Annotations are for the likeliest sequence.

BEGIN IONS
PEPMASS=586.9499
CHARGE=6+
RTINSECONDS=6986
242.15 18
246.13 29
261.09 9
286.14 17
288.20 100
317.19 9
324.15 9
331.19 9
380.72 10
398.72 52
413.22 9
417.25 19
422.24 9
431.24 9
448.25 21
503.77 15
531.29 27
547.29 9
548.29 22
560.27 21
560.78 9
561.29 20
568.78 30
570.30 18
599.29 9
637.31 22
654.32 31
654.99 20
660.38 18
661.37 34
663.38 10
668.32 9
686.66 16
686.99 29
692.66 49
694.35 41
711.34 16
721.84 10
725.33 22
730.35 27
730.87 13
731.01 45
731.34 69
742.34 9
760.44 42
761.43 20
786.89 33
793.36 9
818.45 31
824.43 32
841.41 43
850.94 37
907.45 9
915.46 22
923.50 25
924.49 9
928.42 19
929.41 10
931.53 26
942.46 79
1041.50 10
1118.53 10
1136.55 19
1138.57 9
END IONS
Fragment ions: y2 +LR 288.20, y3 +E 417.25, y4 +N 531.29, y5 +Y 694.35, y6 +F 841.41, y7 +T 942.46, y8 +H[Carbamidomethyl] 1136.55, y8^2 568.78, y9^2 +H 637.31, y10^2 +W 730.35, y11^2 +I 786.89, y12^2 +K 850.94, y13^2 +E 915.46, y26^3 1118.53, b17^3 686.66, y8-NH3^2 560.27, y10-NH3^2 721.84, b17^3+i 686.99
Interpretation: YPIEHGIVTNWDDM[Oxidation]EKIWHH[Carbamidomethyl]TFYNELR (confidence 0.85)
Calculated mass: 3515.6357 Da | Intensity explained: 39% | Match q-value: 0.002 | Order not shown by the fragments: P2-M14, L26-R27

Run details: Sample origin: Nematostella vectensis. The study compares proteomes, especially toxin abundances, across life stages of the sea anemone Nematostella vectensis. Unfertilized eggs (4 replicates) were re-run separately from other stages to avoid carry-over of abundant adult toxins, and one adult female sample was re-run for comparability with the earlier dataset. Proteins were proteolysed with trypsin. Acquisition details: instrument Q Exactive, fragmentation HCD.